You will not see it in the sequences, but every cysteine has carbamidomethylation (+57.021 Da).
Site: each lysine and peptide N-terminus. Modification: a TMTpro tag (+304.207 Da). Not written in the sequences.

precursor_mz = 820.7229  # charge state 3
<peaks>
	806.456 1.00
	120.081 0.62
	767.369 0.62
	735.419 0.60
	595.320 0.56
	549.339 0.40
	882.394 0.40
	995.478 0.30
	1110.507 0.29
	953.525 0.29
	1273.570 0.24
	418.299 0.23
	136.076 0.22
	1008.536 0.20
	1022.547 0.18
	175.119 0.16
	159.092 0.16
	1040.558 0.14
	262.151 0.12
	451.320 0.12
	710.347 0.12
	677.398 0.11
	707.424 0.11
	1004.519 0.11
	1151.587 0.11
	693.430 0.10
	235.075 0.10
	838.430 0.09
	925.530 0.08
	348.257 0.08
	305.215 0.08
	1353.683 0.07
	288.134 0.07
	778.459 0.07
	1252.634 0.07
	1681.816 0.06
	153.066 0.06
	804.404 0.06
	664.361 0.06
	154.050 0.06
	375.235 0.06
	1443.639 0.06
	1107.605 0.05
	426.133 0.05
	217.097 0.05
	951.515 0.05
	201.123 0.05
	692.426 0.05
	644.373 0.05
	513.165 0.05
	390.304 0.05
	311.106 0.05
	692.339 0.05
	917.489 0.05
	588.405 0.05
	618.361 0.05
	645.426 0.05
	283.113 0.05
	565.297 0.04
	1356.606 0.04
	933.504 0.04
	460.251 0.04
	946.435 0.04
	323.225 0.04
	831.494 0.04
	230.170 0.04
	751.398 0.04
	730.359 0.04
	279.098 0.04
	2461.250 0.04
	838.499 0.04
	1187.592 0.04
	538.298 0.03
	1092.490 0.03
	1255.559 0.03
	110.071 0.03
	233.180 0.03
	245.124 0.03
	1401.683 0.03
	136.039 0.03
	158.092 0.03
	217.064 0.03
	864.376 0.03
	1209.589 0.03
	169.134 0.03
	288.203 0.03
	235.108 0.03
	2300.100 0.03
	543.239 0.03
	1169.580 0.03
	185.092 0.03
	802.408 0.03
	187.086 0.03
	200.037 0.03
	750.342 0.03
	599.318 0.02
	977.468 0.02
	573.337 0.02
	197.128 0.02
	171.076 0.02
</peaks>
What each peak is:
175.119  y1
262.151  y2
375.235  y3
538.298  y4
595.320  y5
710.347  y6
767.369  y7
882.394  y8
995.478  y9
1110.507  y10
1273.570  y11
418.299  b1
549.339  b2
735.419  b3
806.456  b4
953.525  b5
1040.558  b6
1187.592  b7
158.092  y1-NH3
245.124  y2-NH3
692.339  y6-H2O
750.342  y7-NH3
977.468  y9-H2O
1092.490  y10-H2O
1255.559  y11-H2O
1356.606  y12-CH4SO
1443.639  y13-CH4SO
1022.547  b6-H2O
1169.580  b7-H2O
1401.683  b9-CH4SO
390.304  a1
707.424  a3
778.459  a4
925.530  a5
201.123  IS internal
217.064  SM[+15.9949]-H2O internal
217.097  FS-H2O internal
235.075  SM[+15.9949] internal
235.108  FS internal
279.098  YD internal
283.113  M[+15.9949]Y-CO internal
311.106  M[+15.9949]Y internal
426.133  M[+15.9949]YD internal
513.165  SM[+15.9949]YD internal
120.081  F immonium
136.076  Y immonium
159.092  W immonium
305.215  intact tag
First choice: LMWAFSM[+15.9949]YDLDGN[+0.9840]GYISR [almost certain, 99%]
Modifications: oxidation on M7 and deamidation on N13 | Intensity explained: 74% | Bond coverage: 17 of 17 | Observed mass: 2459.147 Da | Residues whose order the peaks leave open: none

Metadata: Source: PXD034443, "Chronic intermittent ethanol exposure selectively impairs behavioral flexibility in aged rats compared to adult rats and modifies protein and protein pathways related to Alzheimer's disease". This one is from Rattus norvegicus. Experimental condition: material: hippocampus; time: aged (70 weeks old at start); tmt mix: ethanol gavage and water gavage rats; fraction: 12. The protease used was trypsin. The spectra were recorded on Q Exactive HF.